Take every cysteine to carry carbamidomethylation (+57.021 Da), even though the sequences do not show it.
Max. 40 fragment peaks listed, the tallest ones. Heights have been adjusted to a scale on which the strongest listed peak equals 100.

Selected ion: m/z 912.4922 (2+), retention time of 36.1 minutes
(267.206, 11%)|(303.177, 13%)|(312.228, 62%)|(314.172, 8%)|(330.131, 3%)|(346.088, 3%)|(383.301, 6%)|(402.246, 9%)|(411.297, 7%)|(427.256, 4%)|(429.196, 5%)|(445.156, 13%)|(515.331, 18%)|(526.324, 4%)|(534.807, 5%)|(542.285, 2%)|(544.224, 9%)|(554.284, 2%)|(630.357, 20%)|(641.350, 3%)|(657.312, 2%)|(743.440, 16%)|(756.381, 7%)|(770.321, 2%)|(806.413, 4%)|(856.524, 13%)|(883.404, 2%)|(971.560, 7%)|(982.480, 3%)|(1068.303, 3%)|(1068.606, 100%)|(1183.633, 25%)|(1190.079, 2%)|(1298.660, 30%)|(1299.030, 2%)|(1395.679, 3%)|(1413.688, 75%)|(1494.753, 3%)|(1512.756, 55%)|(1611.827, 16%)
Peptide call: VLVVDDDPDLLDLVQR (prob. 0.99)
Molecular formula: C80H134N20O28; Precursor mass error: +1.2 ppm; Explained intensity: 94%; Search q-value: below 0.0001; Protein: Response regulator (MXAN_0732, Q1DEC5); Location: 8-23; Species: Myxococcus xanthus; Residues the ladder does not order: V1-L2, Q15-R16
Peaks accounted for: y2 at 303.177 | b3 at 312.228 | internal VVD at 314.172 | internal VDD at 330.131 | internal DDD at 346.088 | a4 at 383.301 | y3 at 402.246 | b4 at 411.297 | internal LVVD at 427.256 | internal VVDD at 429.196 | internal VDDD at 445.156 | y4 at 515.331 | b5 at 526.324 | y9++ at 534.807 | internal PDLLD at 554.284 | y5 at 630.357 | b6 at 641.350 | y6 at 743.440 | b7 at 756.381 | y14++ at 806.413 | y7 at 856.524 | y8 at 971.560 | y9 at 1068.606 | y10 at 1183.633 | y11 at 1298.660 | y12-H2O at 1395.679 | y12 at 1413.688 | y13-H2O at 1494.753 | y13 at 1512.756 | y14 at 1611.827

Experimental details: Taxon: Myxococcus xanthus DK 1622. Conditions of this sample: strain: DK1622 background; material: cells. Proteolysis was carried out with trypsin. Spectra were recorded on Orbitrap Exploris 480 using HCD fragmentation.